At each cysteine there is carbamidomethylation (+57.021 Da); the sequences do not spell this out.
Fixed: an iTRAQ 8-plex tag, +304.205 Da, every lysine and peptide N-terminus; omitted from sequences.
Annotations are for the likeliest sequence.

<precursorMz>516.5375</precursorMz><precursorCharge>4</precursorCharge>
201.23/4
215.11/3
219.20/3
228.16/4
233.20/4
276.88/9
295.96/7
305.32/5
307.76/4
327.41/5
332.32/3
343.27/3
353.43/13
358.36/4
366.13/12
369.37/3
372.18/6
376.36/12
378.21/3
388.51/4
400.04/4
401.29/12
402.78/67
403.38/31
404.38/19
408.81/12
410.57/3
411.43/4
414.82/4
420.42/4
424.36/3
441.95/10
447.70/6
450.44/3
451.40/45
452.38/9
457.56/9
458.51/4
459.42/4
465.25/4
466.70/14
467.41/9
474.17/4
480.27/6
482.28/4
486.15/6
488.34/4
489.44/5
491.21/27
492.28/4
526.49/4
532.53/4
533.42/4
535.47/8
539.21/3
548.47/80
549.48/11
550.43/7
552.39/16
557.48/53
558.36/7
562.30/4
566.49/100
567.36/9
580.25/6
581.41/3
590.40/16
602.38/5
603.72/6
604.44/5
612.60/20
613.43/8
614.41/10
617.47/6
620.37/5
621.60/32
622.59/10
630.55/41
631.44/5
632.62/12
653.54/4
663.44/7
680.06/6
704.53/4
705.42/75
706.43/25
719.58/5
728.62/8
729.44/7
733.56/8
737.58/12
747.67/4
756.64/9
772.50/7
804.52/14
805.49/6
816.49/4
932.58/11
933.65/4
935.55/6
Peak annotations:
276.88: y2²⁺
353.43: b4²⁺
376.36: b1
402.78: b5²⁺
451.40: y1
452.38: y1 iso1
466.70: b6²⁺
491.21: b2
492.28: b2 iso1
535.47: y2-NH3
552.39: y2
557.48: y7-H2O²⁺
566.49: y7²⁺
590.40: b3
630.55: y8²⁺
632.62: b9²⁺
653.54: y3
705.42: b4
706.43: b4 iso1
737.58: y10²⁺
756.64: b11²⁺
804.52: b5
805.49: b5 iso1
932.58: b6
933.65: b6 iso1
Rank 1: ADVDVQPYAFTTK (99%)
Monoisotopic mass: 2062.1196 Da
Matched intensity: 51%
Cleavages seen: 10 of 12
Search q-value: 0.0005

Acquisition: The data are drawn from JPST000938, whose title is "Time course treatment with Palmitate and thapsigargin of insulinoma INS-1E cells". The sample analysed here came from Rattus rattus. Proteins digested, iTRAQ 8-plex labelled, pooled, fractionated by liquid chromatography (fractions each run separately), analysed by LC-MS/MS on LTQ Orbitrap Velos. The sample: material: INS-1E insulinoma cells; strain: INS-1E. The protease here was trypsin. Instrument: LTQ Orbitrap Velos; fragmentation: CID. Fragment tolerance: 0.5 m/z.